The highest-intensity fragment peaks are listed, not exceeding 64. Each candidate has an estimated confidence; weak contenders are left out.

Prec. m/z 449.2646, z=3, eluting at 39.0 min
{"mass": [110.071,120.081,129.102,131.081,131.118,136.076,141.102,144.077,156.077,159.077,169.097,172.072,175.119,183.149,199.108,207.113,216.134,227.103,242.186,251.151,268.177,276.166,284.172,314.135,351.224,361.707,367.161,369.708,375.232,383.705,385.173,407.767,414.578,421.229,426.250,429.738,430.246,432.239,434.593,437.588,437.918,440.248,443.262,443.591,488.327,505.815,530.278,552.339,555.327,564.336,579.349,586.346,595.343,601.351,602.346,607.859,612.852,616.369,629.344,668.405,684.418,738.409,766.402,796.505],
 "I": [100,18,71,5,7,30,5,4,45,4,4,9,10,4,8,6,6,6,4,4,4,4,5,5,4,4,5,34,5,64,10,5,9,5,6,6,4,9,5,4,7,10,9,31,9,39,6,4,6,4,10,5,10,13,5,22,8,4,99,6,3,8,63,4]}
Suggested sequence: NGFGRIGRLVTR
Probability correct: 99%
Mass error: -1.4 ppm
Matched intensity: 22%
Bonds covered: 8 of 11
Protein: Glyceraldehyde-3-phosphate dehydrogenase (GAPDH, P04406)
Species: Homo sapiens
Order not fixed by the main ion series: F3-R5, G7-R8
Fragment annotation: 505.815 y9-NH3++, 443.591 prec-NH3+++, 607.859 y11-NH3++, 120.081 immonium F, 579.349 y10-NH3++, 175.119 y1, 443.262 prec-H2O+++, 172.072 b2, 488.327 y4, 429.738 b8++, 375.232 y3, 421.229 b8-NH3++, 586.346 b11++, 407.767 y7++, 616.369 y11++, 351.224 y6++, 796.505 y7-H2O, 144.077 a2, 276.166 y2, 684.418 y6-NH3

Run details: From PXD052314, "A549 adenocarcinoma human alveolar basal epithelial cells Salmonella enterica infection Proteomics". The study covers Escherichia coli and Homo sapiens. A549 cells infected with Salmonella enterica; MAPP proteasome-peptide isolation, proteasome pull-down and whole-cell extract; trypsin digestion for shotgun; label-free LC-MS/MS on Orbitrap Exploris 480. Conditions of this sample: strain: A549; material: cells. The spectra come from peptides that were not subjected to protease digestion. Fragment spectra were generated by HCD and measured on Orbitrap Exploris 480.